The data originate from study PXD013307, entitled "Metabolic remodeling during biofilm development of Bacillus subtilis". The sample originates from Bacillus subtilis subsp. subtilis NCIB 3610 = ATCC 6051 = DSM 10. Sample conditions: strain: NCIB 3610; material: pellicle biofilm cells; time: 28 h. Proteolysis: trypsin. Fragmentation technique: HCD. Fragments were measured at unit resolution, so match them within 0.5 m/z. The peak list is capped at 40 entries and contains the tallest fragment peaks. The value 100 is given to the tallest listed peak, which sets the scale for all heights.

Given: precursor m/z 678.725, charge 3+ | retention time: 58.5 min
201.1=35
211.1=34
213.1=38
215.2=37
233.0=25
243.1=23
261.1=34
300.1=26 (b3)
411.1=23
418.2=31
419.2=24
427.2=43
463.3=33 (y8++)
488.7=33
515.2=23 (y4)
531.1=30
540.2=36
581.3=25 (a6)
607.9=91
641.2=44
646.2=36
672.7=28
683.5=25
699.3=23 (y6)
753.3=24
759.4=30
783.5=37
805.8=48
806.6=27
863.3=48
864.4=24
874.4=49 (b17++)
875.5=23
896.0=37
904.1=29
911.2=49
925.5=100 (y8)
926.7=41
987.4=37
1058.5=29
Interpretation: EGIPIVTAVTQPEALQVIR, weak
Precursor neutral mass: 2033.153 Da